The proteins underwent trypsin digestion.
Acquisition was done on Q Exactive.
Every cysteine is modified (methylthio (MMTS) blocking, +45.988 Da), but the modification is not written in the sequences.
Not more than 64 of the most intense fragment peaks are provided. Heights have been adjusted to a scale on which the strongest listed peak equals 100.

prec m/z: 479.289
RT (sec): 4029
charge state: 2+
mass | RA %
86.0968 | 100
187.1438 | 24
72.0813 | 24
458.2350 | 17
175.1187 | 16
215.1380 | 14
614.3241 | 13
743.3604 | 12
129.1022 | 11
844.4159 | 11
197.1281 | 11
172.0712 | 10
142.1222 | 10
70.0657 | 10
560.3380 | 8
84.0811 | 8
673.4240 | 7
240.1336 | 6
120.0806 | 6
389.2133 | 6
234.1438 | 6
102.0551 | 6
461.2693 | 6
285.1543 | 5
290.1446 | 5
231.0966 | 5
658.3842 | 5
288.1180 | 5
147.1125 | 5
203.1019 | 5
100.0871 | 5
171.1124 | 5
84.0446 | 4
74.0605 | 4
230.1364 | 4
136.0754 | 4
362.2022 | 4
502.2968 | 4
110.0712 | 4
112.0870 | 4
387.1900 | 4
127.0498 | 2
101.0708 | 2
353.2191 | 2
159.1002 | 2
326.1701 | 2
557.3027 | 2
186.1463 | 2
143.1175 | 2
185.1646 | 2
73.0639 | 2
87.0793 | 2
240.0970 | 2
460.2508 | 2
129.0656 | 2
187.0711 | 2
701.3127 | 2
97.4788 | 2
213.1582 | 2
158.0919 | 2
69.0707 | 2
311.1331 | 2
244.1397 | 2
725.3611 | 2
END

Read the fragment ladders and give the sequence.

Precursor: m/z 479.289; charge: 2+; neutral mass: 956.563 Da.

In the y series, reading runs from the C-terminus and begins at water plus a proton (19.018):
y1 147.1125: +128.0947 = K
y2 234.1438: +87.0313 = S
y3 362.2022: +128.0584 = Q
y4 461.2693: +99.0671 = V
y5 560.3380: +99.0687 = V
y6 673.4240: +113.0860 = L/I
MH+ - last y ion: 284.15 = tentatively F + H, or Q + R, order unknown

We read the b series from the N-terminus, starting from a proton (1.007):
b2 172.0712: +171.0639 = tentatively G + N, order unknown
b3 285.1543: +113.0831 = L/I

From these steps alone: [171.0639]LLVVQSK. L is written for L/I.

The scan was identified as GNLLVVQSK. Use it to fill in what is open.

GN accounts for the 171.0639 gap (calc. 171.064).
Calculated mass 956.565 Da; observed 956.563 Da.

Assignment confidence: secure, 99%
Ion assignments:
147.1125,y1
234.1438,y2
362.2022,y3
461.2693,y4
560.3380,y5
673.4240,y6
172.0712,b2
285.1543,b3
129.1022,y1-H2O
72.0813,immonium V
84.0446,immonium Q-NH3
84.0811,immonium K-NH3
86.0968,immonium L/I
101.0708,immonium Q